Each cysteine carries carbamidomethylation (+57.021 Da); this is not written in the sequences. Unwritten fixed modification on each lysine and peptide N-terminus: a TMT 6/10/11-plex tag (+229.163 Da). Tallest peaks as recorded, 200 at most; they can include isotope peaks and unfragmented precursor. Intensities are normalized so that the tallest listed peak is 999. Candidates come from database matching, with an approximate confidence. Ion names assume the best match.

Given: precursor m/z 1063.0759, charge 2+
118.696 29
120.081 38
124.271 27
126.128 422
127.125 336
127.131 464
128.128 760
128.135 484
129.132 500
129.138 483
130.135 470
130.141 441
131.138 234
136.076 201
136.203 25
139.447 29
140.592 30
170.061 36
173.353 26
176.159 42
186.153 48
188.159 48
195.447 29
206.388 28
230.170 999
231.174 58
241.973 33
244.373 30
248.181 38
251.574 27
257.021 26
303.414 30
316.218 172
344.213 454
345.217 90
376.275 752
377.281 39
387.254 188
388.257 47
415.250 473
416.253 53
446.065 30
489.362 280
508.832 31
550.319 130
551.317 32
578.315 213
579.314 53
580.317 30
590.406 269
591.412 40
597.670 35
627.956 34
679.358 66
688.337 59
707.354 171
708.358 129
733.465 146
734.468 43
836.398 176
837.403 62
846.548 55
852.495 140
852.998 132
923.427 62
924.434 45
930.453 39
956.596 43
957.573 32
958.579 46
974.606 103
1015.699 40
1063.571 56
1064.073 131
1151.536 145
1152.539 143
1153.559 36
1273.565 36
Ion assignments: 126.128 -> tag reporter | 127.125 -> tag reporter | 127.131 -> tag reporter | 128.128 -> tag reporter | 128.135 -> tag reporter | 129.132 -> tag reporter | 129.138 -> tag reporter | 130.135 -> tag reporter | 130.141 -> tag reporter | 131.138 -> tag reporter | 136.076 -> imm Y | 230.170 -> tag ion | 231.174 -> tag ion+i | 316.218 -> a1 | 344.213 -> b1 | 345.217 -> b1+i | 376.275 -> y1 | 377.281 -> y1+i | 387.254 -> a2 | 388.257 -> a2+i | 415.250 -> b2 | 416.253 -> b2+i | 489.362 -> y2 | 550.319 -> a3 | 578.315 -> b3 | 579.314 -> b3+i | 580.317 -> b3+2i | 590.406 -> y3 | 591.412 -> y3+i | 679.358 -> a4 | 707.354 -> b4 | 708.358 -> b4+i | 733.465 -> y4 | 734.468 -> y4+i | 836.398 -> b5 | 837.403 -> b5+i | 846.548 -> y5 | 923.427 -> b6 | 924.434 -> b6+i | 956.596 -> y6-H2O | 957.573 -> y6-NH3 | 974.606 -> y6 | 1151.536 -> b8 | 1152.539 -> b8+i
Proposed peptide: NAYEESLDQLE(me)TLK (confidence 0.90)
Modified residues: methylation on E11 | Calculated monoisotopic mass: 2124.1356 Da | Error: +0.8 ppm | Explained intensity: 88% | Bonds covered: 12 of 13 | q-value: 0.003 | Order taken from the database: L7-D8

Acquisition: The sample was sourced from Mus musculus. Conditions of this sample: strain: C57BL/6 background; material: tibialis anterior muscle; health: mixed: healthy and Duchenne muscular dystrophy models; multiplexed genotypes: wild type, mdx, mdx52 (3 mice each); fraction: IEF fraction 03. The peptides result from digestion with trypsin. Mass spectrometer Q Exactive, fragmentation HCD.